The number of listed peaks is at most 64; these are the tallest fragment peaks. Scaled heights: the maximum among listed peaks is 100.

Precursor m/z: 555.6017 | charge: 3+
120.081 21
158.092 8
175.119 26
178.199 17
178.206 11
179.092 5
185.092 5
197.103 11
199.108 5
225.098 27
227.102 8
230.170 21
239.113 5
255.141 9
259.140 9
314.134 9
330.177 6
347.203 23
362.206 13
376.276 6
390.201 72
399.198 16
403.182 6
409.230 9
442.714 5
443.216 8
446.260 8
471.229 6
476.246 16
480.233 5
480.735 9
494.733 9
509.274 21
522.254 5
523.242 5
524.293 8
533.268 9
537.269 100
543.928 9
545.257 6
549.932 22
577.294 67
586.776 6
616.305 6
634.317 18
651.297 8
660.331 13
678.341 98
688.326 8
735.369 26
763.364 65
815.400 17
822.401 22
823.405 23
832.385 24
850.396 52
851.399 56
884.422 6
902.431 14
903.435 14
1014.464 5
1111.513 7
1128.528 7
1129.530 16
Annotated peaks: 537.269 [b(2)], 678.341 [y(6)], 390.201 [b(1)], 577.294 [y(5)], 763.364 [b(4)], 851.399 [b(5) iso1], 850.396 [b(5)], 225.098 [internal SH], 175.119 [y(1)], 735.369 [a(4)], 832.385 [b(5)-H2O], 347.203 [y(3)], 823.405 [a(5) iso1], 822.401 [a(5)], 509.274 [a(2)], 230.170 [tag ion], 120.081 [immonium F], 634.317 [b(3)], 815.400 [y(7)], 476.246 [y(4)], 399.198 [y(7)-H2O^2+], 903.435 [y(8) iso1], 902.431 [y(8)], 362.206 [a(1)], 660.331 [y(6)-H2O], 197.103 [internal SH-CO], 259.140 [y(2)-NH3], 314.134 [internal PES], 158.092 [y(1)-NH3], 227.102 [internal PE], 1128.528 [y(10)], 330.177 [y(3)-NH3], 884.422 [y(8)-H2O], 403.182 [internal TTEA], 442.714 [y(8)-H2O^2+], 239.113 [internal HT], 199.108 [internal PE-CO]
Possible identities:
1. [+229.1629]-C[+57.0215]FPESHTTEATR [99%]
Elemental formula: C67[13C]4H110N19[15N]O24S
Share of listed intensity explained: 81%
Cleavages seen: 10 of 11
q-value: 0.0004
Source protein: Bleomycin hydrolase (Blmh, Q8R016)
Protein positions: 164-175
Precursor neutral mass: 1663.783 Da

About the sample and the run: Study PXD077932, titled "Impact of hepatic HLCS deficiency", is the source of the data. Sample: Mus musculus. The protease used was trypsin. Note that the data were acquired on Orbitrap Fusion Lumos with HCD fragmentation.